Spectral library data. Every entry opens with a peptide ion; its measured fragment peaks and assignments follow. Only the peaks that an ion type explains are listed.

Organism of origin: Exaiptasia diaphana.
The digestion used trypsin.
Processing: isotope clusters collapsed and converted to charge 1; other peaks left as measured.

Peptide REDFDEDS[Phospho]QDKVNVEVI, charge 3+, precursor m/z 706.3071
102.055 165 imm E
120.081 217 imm F
132.102 414 y1
201.123 130 int(VE-CO)
214.118 190 int(VN)
229.118 220 int(VE)
231.170 474 y2
663.274 197 b5
792.317 343 b6
821.309 133 b13-NH3^2+
907.343 154 b7
935.371 171 b15-NH3^2+
993.410 139 b16^2+
1104.427 76 b9-H3PO4
1219.447 116 b10-H3PO4
1317.430 118 b10
1560.660 284 b13-H3PO4
1658.630 999 b13
1757.699 452 b14
1788.771 935 b15-H3PO4
1886.732 831 b15
Posterior probability: 99%

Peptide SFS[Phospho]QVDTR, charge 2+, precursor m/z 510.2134
120.081 90 imm F
175.119 52 y1
207.113 705 a2
235.108 201 b2
276.167 656 y2
304.129 55 b3-H3PO4
391.193 256 y3
432.188 78 b4-H3PO4
490.261 275 y4
531.255 30 b5-H3PO4
601.293 62 y5-NH3
618.321 175 y5
646.284 75 b6-H3PO4
687.342 999 y6-H3PO4
785.318 321 y6
834.411 237 y7-H3PO4
Posterior probability: 99%

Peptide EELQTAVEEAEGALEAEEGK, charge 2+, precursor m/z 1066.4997
129.102 129 y1-H2O
204.135 61 y2
212.103 69 int(QT-H2O)
230.114 128 int(QT)
241.082 155 b2-H2O
242.150 253 int(LQ)
259.092 342 b2
333.177 65 y3
371.194 52 int(ELQ)
462.221 64 y4
533.258 375 y5
583.272 79 b5-H2O
654.309 152 b6-H2O
662.300 223 y6
672.320 112 b6
753.376 95 b7-H2O
775.383 269 y7
846.423 55 y8
903.444 414 y9
1032.487 136 y10
1103.520 484 y11
1232.569 421 y12
1361.609 999 y13
1460.674 697 y14
1531.712 424 y15
1632.755 450 y16
Posterior probability: 99%

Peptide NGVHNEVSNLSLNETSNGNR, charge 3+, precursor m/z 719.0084
110.072 394 imm H
175.119 225 y1
346.184 67 y3
408.200 88 b4
460.228 112 y4
532.760 60 b10^2+
547.262 442 y5
648.308 736 y6
651.289 334 b6
733.328 99 b7-NH3
750.354 285 b7
759.340 59 y7-H2O
777.350 319 y7
837.386 87 b8
874.369 261 y8-NH3
891.395 999 y8
933.422 89 b9-H2O
951.429 415 b9
987.448 62 y9-NH3
1004.474 307 y9
1091.509 227 y10
1133.532 178 b11-H2O
Posterior probability: 99%

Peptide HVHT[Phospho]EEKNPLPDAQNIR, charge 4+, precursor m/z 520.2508
110.072 452 imm H
175.120 267 y1
187.600 58 b3^2+
209.140 166 a2
237.135 220 b2
356.183 211 b3-H2O
358.163 59 b6-H3PO4^2+
479.231 53 b8-H3PO4^2+
601.342 523 y5
716.370 99 y6
813.423 999 y7
1135.458 176 b9-NH3
Posterior probability: 99%

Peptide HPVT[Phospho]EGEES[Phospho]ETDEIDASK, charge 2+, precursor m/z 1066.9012
234.145 119 y2
235.119 659 b2
305.182 189 y3
316.177 210 b3-H2O
334.187 69 b3
417.225 58 b4-H3PO4
420.209 261 y4
533.293 75 y5
546.266 59 b5-H3PO4
644.244 72 b5
662.334 109 y6
878.412 82 y8
1076.474 67 y10-H3PO4
1205.507 70 y11-H3PO4
1391.577 92 y13-H3PO4
1489.562 125 y13
1701.627 75 y15-H3PO4
1800.696 214 y16-H3PO4
1897.760 468 y17-H3PO4
1995.734 137 y17
2132.792 999 precursor
Posterior probability: 95%